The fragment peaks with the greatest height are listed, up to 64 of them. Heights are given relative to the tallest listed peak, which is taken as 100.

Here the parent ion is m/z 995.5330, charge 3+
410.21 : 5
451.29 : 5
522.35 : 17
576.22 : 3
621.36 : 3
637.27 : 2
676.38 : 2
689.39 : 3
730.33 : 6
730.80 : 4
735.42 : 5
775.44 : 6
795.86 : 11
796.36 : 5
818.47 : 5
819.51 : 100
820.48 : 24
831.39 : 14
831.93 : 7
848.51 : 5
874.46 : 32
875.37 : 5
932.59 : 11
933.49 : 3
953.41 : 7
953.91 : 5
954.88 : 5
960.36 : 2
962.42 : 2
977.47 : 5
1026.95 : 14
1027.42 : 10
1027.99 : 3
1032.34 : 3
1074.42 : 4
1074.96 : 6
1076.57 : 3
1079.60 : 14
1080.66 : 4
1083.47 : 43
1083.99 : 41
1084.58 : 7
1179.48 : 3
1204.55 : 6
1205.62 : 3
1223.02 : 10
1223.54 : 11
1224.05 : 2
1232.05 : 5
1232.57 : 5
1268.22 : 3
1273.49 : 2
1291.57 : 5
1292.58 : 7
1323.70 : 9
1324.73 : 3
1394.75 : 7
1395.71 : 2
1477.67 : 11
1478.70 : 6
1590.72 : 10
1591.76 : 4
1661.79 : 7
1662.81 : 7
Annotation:
451.29,y1 +K[+304.2071]
522.35,y2 +A
621.36,y3 +V
819.51,y5 +PT
410.21,y5^2
932.59,y6 +I
1079.60,y7 +F
1323.70,y9 +DE
1394.75,y10 +A
676.38,b4
775.44,b5 +V
874.46,b6 +V
1076.57,b8 +SD
1204.55,b9 +Q
1291.57,b10 +S
1477.67,b11 +W
1590.72,b12 +L
795.86,b12^2
1661.79,b13 +A
831.39,b13^2
953.41,b15^2 +DE
1026.95,b16^2 +F
1083.47,b17^2 +I
1232.05,b20^2 +PTV
730.33,b11-H2O^2
1223.02,b20-H2O^2
820.48,y5 iso1
875.37,b6 iso1
1080.66,y7 iso1
1205.62,b9 iso1
1324.73,y9 iso1
1395.71,y10 iso1
1478.70,b11 iso1
1591.76,b12 iso1
1662.81,b13 iso1
Top candidate: [+304.2071]-NAADVVSDQSWLADEFIPTVAK[+304.2071]
How sure: 99%
Modified residues: a TMTpro tag on the N-terminus and a TMTpro tag on K22 | Monoisotopic mass: 2983.5788 Da | Precursor error: -0.5 ppm | Bond coverage: 15 of 21 | Precursor neutral mass: 2983.577 Da | Order not fixed by the main ion series: N1-D4, S7-D8, D14-E15, P18-T19

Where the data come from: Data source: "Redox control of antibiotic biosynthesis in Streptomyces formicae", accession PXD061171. The sample was obtained from Streptomyces formicae. Proteins were subjected to digestion with trypsin. The instrument was Orbitrap Eclipse, and the fragmentation method was CID. Fragment tolerance: 0.5 m/z.